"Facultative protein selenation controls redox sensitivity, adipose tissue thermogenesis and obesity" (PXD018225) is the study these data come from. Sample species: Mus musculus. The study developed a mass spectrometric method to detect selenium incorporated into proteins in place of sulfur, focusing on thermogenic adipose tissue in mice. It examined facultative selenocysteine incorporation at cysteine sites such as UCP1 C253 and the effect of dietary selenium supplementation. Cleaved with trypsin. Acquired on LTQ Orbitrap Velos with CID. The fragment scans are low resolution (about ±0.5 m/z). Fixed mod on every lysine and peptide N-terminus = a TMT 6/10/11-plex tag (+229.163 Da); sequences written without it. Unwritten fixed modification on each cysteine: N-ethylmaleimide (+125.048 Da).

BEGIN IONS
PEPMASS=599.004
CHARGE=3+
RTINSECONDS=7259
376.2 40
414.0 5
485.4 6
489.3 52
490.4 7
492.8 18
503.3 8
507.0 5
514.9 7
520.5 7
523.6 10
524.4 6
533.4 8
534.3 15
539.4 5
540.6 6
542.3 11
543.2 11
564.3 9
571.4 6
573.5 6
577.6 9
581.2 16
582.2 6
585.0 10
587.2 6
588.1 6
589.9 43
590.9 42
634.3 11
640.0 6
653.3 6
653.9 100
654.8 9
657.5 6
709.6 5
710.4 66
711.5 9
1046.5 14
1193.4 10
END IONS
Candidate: CMQLTDFILK
Confidence in the match: 0.99
Modified residues: only the fixed ones
Chemical formula: C76[13C]8H137N15[15N]2O21S2
Share of listed intensity explained: 50%
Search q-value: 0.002
Measured neutral mass: 1793.990 Da
Peak labels:
376.2	y1
489.3	y2
490.4	y2 M+1
514.9	b6-H2O++
523.6	b6++
571.4	b2-H2O
653.9	b8++
710.4	b9++
1046.5	b6
1193.4	b7